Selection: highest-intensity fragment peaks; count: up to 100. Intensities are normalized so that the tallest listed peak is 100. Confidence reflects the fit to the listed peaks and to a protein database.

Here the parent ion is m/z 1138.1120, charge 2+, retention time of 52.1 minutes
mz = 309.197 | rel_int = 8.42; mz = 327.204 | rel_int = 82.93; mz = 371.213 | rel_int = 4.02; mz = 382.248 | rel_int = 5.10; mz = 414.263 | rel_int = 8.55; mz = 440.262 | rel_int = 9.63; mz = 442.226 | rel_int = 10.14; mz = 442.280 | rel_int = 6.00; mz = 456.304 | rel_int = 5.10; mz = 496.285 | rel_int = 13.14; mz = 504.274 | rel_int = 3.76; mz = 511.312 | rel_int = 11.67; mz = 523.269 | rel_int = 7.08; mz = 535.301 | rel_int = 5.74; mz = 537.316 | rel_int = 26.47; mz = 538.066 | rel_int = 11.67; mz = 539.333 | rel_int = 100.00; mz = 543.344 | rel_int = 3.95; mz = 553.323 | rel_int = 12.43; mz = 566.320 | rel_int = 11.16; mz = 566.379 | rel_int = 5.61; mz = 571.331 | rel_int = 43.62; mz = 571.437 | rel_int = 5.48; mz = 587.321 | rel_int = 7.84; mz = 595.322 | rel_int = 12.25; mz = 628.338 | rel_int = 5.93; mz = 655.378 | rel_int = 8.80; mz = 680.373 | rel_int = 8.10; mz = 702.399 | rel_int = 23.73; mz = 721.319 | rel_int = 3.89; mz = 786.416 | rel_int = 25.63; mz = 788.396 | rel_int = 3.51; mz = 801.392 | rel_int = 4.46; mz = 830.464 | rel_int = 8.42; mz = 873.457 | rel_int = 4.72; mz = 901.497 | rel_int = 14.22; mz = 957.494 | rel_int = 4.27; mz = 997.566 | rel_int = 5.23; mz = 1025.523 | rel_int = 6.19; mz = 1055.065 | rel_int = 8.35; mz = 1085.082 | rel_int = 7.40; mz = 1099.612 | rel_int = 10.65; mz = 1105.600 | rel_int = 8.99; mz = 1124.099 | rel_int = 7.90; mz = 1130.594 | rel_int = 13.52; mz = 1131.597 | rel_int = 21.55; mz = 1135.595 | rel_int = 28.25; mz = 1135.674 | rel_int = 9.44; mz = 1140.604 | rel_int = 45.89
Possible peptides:
1. MIPTKPMVVETFAQYPPLGR (90%)
Modified residues: none; Intensity explained: 47%; Cleavages seen: 7 of 19; Neutral mass: 2274.209 Da
Explained peaks: 539.333 is y5, 327.204 is internal PTK, 571.331 is b5, 702.399 is y6, 1131.597 is y10-H2O, 901.497 is y8, 553.323 is b5-H2O, 309.197 is internal PTK-H2O, 830.464 is y7, 442.280 is y4, 997.566 is b9, 957.494 is b17-NH3^2+

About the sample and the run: The biological material was derived from Hordeum vulgare. Recorded for this sample: strain: Morex. The proteins underwent trypsin digestion. Mass spectrometer used: maXis.